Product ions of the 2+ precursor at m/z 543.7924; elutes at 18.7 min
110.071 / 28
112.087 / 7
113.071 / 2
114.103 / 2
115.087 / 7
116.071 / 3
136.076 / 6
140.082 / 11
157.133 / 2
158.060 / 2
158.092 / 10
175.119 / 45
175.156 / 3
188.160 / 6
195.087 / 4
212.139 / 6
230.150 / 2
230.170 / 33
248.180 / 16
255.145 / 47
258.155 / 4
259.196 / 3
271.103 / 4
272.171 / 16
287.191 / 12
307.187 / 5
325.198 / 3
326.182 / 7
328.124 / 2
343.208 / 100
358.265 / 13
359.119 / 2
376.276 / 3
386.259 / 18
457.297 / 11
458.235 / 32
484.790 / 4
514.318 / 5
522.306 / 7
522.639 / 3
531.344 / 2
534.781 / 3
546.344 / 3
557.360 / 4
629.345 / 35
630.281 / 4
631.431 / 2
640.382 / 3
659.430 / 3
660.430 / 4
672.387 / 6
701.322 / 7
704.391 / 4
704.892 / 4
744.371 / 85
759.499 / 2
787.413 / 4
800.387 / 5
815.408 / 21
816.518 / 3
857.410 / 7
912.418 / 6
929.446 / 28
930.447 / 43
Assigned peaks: 175.119 [y1] | 272.171 [y2] | 343.208 [y3] | 458.235 [y4] | 630.281 [y6] | 701.322 [y7] | 800.387 [y8] | 287.191 [b1] | 386.259 [b2] | 457.297 [b3] | 514.318 [b4] | 629.345 [b5] | 744.371 [b6] | 815.408 [b7] | 158.092 [y1-NH3] | 255.145 [y2-NH3] | 325.198 [y3-H2O] | 326.182 [y3-NH3] | 259.196 [a1] | 358.265 [a2] | 787.413 [a7] | 534.781 [precursor-H2O(2+)] | 359.119 [internal AGDD] | 112.087 [imm R-NH3] | 230.170 [whole tag]
Top hit: (tmt)-GVAGDDAPR - confident, 99%
Modified residues: a TMT 6/10/11-plex tag on the N-terminus
Chemical formula: C42[13C]4H76N13[15N]O16
Protein's organism: Plasmodium falciparum
Observed mass: 1085.570 Da
Order taken from the database: none

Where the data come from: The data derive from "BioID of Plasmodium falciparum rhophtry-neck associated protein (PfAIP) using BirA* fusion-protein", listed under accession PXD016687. The sample was sourced from Plasmodium falciparum. Sample details: material: schizont-infected erythrocytes; genotype: PfAIP-2xFKBP-GFP with mCherry-FRB-BirA* ligase; extract: streptavidin enrichment of biotinylated proteins; method: TMT labelling, nanoLC-MS/MS Q Exactive Plus, positive DDA; mixed samples: rapalog-treated and untreated. Enzyme: trypsin.